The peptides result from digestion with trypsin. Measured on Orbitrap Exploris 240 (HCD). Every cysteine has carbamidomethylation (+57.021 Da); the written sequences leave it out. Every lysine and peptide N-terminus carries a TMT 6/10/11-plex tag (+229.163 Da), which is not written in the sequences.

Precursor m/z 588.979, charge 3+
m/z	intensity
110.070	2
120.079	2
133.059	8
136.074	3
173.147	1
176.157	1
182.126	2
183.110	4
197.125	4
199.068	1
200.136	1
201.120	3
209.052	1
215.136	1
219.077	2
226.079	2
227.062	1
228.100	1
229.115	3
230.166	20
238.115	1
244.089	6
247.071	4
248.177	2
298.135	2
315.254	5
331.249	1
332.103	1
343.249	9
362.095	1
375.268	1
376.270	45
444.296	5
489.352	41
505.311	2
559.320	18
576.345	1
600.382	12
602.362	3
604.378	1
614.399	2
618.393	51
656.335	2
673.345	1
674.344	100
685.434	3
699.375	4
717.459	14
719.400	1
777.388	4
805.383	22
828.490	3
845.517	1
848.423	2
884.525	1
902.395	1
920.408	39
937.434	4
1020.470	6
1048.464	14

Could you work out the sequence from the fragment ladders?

The neutral mass calculated from the precursor m/z 588.979 and charge 3+ is 1763.915 Da.

From the C-terminus, the y series, with water plus one proton (19.018) as its origin:
y1 376.270: +357.252 = K(+229.16)
y2 489.352: +113.082 = L/I
y3 618.393: +129.041 = E
y4 717.459: +99.066 = V
y5 845.517: +128.058 = Q
The gap from the last y ion to the whole peptide (MH+) is 919.41, which corresponds to an unassigned stretch

Here is the b series, read from the N-terminus and starting from a proton (1.007):
b1 343.249: +342.242 = L/I with the terminal +229.16
b2 444.296: +101.047 = T
b3 559.320: +115.024 = D
b4 674.344: +115.024 = D
b5 805.383: +131.039 = M
b6 920.408: +115.025 = D
b7 1048.464: +128.056 = Q

Match: ITDDMDQVELK, calculated mass 1763.938 Da. Note that the steps do not separate L from I.

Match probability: 99%
Ions assigned: 201.120 is VE-28 internal; 219.077 is DM-28 internal; 229.115 is VE internal; 230.166 is cleaved tag; 244.089 is DQ internal; 247.071 is DM internal; 315.254 is a1; 332.103 is TDD internal; 343.249 is b1; 362.095 is DDM internal; 376.270 is y1; 444.296 is b2; 489.352 is y2; 559.320 is b3; 600.382 is y3-18; 618.393 is y3; 656.335 is b4-18; 674.344 is b4; 717.459 is y4; 777.388 is a5; 805.383 is b5; 828.490 is y5-17; 845.517 is y5; 902.395 is b6-18; 920.408 is b6; 1020.470 is a7; 1048.464 is b7